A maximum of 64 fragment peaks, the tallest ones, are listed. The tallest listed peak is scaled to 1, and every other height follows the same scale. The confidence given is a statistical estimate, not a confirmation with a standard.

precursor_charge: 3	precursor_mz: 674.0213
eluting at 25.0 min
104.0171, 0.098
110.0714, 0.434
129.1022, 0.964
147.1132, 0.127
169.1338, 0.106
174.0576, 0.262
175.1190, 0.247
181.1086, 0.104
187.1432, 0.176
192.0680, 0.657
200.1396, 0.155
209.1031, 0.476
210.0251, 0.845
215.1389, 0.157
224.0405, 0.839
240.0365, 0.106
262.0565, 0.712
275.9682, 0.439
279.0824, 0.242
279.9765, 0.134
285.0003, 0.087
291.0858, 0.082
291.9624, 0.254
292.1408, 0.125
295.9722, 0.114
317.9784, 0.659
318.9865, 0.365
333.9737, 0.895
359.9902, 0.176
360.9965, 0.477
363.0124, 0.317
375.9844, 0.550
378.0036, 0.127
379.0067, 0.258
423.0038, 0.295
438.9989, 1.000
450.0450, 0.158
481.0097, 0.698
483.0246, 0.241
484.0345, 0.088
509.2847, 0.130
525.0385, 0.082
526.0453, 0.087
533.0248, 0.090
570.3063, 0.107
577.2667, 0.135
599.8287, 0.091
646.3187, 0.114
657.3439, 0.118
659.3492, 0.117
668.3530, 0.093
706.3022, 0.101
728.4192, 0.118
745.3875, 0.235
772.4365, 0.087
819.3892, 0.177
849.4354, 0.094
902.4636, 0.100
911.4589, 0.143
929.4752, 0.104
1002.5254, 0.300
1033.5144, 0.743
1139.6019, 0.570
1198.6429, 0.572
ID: AKETTPGHPVTELNEIQR 0.90
Modified residues: none
Formula: C86H142N26O30
Intensity explained: 13%
Bonds covered: 8 of 17
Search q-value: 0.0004
Labelled peaks: 175.12 (y1); 659.35 (y5); 772.44 (y6); 1002.53 (y8); 1198.64 (y10); 599.83 (y10^2+); 668.35 (y11^2+); 745.39 (y13^2+); 200.14 (b2); 902.46 (y16-NH3^2+); 110.07 (imm H)

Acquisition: Proteins were subjected to digestion with trypsin. Instrument for these spectra: Q Exactive HF.